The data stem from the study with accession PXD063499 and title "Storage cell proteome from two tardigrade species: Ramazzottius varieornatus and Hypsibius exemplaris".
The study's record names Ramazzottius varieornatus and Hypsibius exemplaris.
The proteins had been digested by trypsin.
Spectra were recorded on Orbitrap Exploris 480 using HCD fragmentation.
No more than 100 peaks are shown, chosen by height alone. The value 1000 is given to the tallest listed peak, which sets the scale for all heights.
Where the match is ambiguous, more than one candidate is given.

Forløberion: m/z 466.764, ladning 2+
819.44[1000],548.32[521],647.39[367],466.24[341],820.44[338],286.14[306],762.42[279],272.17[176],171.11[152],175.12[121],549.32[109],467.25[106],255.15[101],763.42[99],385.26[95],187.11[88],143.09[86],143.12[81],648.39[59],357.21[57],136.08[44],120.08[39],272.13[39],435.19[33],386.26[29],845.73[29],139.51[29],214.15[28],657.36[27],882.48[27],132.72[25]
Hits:
- IGDVYIPR [confident]
Monoisotopic mass: 931.5127 Da; Matched intensity: 79%; Bonds covered: 7 of 7; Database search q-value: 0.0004; Measured neutral mass: 931.513 Da; Stretches of unproven order: none
Peak identities:
* 136.08 = imm(Y)
* 143.12 = a2
* 171.11 = b2
* 175.12 = y1
* 255.15 = y2-NH3
* 272.17 = y2
* 286.14 = b3
* 385.26 = y3
* 386.26 = y3 13C
* 548.32 = y4
* 549.32 = y4 13C
* 647.39 = y5
* 762.42 = y6
* 763.42 = y6 13C
* 819.44 = y7
* 820.44 = y7 13C